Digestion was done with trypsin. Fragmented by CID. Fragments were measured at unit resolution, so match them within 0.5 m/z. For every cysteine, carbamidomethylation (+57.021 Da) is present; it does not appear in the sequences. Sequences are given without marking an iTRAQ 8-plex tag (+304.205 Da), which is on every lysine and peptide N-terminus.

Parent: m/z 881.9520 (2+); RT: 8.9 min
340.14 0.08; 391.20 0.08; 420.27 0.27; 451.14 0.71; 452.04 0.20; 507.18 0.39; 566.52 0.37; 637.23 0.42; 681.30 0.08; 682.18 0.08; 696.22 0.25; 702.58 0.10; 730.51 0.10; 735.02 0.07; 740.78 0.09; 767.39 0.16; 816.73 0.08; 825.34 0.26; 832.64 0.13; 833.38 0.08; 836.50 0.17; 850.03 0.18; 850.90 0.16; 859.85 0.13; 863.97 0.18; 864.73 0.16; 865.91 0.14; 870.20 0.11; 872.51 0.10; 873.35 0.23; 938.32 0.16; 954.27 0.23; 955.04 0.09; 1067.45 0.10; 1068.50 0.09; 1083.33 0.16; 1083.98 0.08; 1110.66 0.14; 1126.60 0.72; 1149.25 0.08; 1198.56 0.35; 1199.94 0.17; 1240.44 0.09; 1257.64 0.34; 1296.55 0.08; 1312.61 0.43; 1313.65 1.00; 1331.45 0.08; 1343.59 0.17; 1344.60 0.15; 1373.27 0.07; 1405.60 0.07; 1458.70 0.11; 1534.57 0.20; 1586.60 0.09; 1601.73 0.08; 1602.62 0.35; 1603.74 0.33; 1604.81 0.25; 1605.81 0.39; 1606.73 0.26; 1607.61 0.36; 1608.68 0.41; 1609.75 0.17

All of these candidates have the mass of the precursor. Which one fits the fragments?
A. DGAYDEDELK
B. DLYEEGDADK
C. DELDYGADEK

Answer: B, DLYEEGDADK.

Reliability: 99%
Interpreted peaks: 420.27: b1, 451.14: y1, 452.04: y1 isotope, 566.52: y2, 637.23: y3, 696.22: b3, 825.34: b4, 938.32: y6, 954.27: b5, 1067.45: y7, 1126.60: b7, 1312.61: b9, 1343.59: y9, 1344.60: y9 isotope